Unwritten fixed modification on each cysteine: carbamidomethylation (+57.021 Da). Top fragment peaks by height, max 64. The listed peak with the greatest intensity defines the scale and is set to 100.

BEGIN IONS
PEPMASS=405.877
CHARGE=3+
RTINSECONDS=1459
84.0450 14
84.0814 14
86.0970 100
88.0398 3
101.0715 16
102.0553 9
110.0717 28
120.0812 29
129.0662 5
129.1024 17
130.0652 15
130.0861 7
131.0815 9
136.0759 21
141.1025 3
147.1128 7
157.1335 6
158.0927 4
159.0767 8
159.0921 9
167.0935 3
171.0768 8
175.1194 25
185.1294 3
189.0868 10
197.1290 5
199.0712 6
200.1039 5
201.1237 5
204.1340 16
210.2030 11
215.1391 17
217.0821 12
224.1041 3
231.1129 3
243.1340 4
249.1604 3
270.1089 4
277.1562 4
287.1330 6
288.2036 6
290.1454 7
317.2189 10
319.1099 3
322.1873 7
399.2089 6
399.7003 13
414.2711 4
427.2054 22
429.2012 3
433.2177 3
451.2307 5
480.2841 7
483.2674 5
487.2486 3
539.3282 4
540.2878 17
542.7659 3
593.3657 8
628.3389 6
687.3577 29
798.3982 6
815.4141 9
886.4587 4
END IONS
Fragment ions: [(175.1194, "y1"), (290.1454, "y2"), (427.2054, "y3"), (540.2878, "y4"), (687.3577, "y5"), (815.4141, "y6"), (886.4587, "y7"), (487.2486, "y8++"), (243.1340, "b2"), (158.0927, "y1-NH3"), (798.3982, "y6-NH3"), (399.2089, "y6-H2O++"), (399.7003, "y6-NH3++"), (542.7659, "y9-H2O++"), (215.1391, "a2"), (131.0815, "int SA-CO"), (159.0767, "int SA"), (189.0868, "int ES-CO"), (199.0712, "int ES-H2O"), (200.1039, "int AQ"), (217.0821, "int ES"), (287.1330, "int SAQ"), (84.0450, "imm. E-H2O"), (86.0970, "imm. L/I"), (88.0398, "imm. D"), (101.0715, "imm. Q"), (102.0553, "imm. E"), (110.0717, "imm. H"), (120.0812, "imm. F")]
Plausible peptides:
#1 IESAQFLHDR | 99%
Chemical formula: C53H82N16O17
Bond coverage: 8 of 9
Taxon: Toxoplasma gondii
Measured neutral mass: 1214.609 Da
Stretches of unproven order: I1-E2

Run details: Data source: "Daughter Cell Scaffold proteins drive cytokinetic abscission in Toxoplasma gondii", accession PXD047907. Sample species: Toxoplasma gondii GT1. The sample: material: tachyzoites. Enzyme used for proteolysis: trypsin. Note that the instrument was Q Exactive.